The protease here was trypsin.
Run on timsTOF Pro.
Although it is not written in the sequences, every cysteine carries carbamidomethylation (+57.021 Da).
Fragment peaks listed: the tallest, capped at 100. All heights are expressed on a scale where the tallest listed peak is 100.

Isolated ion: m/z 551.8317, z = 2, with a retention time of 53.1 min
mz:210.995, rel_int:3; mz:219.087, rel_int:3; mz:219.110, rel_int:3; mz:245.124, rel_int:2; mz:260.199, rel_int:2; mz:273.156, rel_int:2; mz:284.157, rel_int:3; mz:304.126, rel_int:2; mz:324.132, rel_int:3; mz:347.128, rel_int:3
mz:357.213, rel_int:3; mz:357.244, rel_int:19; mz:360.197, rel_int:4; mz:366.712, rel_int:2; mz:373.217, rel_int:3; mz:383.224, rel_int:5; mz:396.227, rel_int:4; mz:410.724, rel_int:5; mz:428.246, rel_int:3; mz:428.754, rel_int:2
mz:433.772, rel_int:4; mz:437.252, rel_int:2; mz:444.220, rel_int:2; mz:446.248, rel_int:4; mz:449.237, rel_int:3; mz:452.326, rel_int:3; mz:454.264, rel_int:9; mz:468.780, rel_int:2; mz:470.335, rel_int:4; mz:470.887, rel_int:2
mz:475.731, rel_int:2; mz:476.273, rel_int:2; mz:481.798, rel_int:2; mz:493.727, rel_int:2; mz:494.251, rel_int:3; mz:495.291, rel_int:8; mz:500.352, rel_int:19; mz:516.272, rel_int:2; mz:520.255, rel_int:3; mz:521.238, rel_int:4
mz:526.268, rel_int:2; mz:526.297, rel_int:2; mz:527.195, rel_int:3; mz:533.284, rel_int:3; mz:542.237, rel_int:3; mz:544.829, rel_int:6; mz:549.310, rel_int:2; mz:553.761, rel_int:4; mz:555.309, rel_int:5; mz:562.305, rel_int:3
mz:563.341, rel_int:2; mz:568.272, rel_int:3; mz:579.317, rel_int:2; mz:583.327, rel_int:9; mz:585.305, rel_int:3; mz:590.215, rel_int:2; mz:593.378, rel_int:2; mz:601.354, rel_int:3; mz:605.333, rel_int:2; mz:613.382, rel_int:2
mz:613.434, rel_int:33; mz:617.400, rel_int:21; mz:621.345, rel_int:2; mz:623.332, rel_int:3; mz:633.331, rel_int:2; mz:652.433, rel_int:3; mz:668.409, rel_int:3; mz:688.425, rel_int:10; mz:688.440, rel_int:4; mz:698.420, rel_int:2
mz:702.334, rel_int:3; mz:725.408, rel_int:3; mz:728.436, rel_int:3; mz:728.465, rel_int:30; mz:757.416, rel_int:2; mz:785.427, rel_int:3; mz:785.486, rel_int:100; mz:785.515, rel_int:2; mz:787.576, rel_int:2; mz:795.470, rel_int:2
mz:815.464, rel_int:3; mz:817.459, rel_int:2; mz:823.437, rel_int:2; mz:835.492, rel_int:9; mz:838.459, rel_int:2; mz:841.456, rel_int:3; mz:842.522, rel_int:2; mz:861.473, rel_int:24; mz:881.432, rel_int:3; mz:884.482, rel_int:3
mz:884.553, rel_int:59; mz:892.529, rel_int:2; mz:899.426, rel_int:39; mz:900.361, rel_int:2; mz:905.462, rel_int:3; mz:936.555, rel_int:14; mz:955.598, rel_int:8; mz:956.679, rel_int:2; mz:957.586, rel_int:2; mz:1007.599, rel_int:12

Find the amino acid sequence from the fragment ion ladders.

A precursor at m/z 551.8317 with charge 2+ means a neutral mass of 1101.649 Da.

y ions, from the C-terminus, starting at water plus a proton (19.018):
y(n) 500.352: +481.334 = a stretch that the mass alone does not identify
y(n) 613.434: +113.082 = L/I
y(n) 728.465: +115.031 = D
y(n) 785.486: +57.021 = G
y(n) 884.553: +99.067 = V
y(n) 955.598: +71.045 = A
Last y -> MH+ (whole peptide): 147.06 = F

The b ions, taken from the N-terminus, build up from a proton (1.007):
b2 219.110: +218.103 = a gap, perhaps A + F
b(n) 815.464: +596.354 = a stretch that the mass alone does not identify
Last b -> MH+ - H2O (whole peptide): 269.18 = a gap, perhaps L/I + R

b 815.464 plus y 500.352 differs from the neutral mass plus two protons by 212.15 = a gap, perhaps L/I + V

What the steps support is FAVGDL(212.15 Da)(269.18 Da); they leave the rest open. I and L are not distinguished.

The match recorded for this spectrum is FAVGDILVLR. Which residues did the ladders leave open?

The gap of 212.15 is LV, calculated 212.152.
The gap of 269.18 is LR, calculated 269.185.
Its calculated mass is 1101.655 Da, and the precursor gives 1101.649.

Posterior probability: 0.99
Peak annotations: y4 500.35 | y5 613.43 | y6 728.47 | y7 785.49 | y8 884.55 | y9 955.60 | b2 219.11 | b8 815.46 | y8-H2O++ 433.77 | b6-H2O 585.31